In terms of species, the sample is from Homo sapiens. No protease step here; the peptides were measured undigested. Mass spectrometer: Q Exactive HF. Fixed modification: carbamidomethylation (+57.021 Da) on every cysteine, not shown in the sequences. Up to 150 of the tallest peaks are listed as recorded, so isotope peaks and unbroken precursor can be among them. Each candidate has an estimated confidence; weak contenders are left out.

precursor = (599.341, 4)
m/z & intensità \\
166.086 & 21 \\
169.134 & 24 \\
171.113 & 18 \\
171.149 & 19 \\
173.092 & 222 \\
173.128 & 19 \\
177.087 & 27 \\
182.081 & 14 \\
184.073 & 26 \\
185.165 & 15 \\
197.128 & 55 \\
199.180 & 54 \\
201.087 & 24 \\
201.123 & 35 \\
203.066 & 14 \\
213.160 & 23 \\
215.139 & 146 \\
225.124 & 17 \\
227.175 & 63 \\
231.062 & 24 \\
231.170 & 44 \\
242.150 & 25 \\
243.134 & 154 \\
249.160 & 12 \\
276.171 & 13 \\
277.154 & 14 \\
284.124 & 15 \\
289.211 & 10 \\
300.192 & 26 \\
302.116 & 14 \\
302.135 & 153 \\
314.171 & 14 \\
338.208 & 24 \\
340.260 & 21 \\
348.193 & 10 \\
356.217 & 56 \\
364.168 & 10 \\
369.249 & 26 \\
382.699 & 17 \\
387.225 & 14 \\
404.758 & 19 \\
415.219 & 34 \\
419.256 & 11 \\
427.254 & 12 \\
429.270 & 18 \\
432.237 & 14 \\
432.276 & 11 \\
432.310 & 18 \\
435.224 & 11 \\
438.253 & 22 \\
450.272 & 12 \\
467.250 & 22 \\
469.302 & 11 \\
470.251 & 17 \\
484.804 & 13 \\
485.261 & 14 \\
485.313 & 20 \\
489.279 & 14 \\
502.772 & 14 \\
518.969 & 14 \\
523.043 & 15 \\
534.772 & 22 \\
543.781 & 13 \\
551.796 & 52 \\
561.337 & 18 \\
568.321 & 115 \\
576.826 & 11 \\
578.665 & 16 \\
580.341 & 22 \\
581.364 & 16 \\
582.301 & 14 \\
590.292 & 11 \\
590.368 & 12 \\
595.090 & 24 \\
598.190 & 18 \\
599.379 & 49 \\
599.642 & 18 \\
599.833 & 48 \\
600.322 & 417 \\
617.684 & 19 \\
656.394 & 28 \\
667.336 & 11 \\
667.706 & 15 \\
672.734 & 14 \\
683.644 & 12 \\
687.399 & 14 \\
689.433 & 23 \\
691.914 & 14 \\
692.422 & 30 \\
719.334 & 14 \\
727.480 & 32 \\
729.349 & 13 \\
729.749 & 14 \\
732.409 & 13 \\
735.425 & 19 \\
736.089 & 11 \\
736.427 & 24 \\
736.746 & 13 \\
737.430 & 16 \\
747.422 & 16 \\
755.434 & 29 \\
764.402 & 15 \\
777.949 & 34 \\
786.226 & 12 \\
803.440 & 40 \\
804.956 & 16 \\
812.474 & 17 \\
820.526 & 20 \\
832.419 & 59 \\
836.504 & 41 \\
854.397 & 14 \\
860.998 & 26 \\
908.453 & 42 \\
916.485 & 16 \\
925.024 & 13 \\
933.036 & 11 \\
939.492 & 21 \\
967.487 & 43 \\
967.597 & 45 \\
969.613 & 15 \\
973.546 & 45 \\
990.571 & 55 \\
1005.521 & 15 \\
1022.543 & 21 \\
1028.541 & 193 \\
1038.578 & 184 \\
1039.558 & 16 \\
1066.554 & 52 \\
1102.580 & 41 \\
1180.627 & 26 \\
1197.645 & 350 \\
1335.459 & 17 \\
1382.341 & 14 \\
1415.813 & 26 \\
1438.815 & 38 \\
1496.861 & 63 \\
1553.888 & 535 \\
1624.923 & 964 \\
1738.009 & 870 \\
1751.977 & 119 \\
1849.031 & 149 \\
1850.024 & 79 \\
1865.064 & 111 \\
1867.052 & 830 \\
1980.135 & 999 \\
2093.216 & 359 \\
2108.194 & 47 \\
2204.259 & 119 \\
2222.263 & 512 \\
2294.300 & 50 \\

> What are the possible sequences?
TAEILELAGNAARDNKKTRIIP
Confidence in the match: confident, 99%

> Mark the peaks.
727.48 y6; 969.61 y8; 485.31 y8^2; 656.39 y11^2; 691.91 y12^2; 1496.86 y13; 1553.89 y14; 1624.92 y15; 1738.01 y16; 1867.05 y17; 1980.14 y18; 990.57 y18^2; 2093.22 y19; 2222.26 y20; 173.09 b2; 302.14 b3; 415.22 b4; 861.00 y16-NH3^2; 1849.03 y17-H2O; 925.02 y17-H2O^2; 2204.26 y20-H2O; 284.12 b3-H2O; 387.23 a4; 595.09 p-NH3^4; 199.18 int(IL-CO); 201.09 int(AE); 215.14 int(EI-CO); 225.12 int(EI-H2O); 227.18 int(IL); 242.15 int(LAG); 243.13 int(EI); 314.17 int(AEI); 338.21 int(EIL-H2O); 356.22 int(EIL); 427.25 int(AEIL); 469.30 int(ILEL); 485.26 int(EILE); 1850.02 y17-H2O+i

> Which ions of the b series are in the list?
b2, b3 and b4.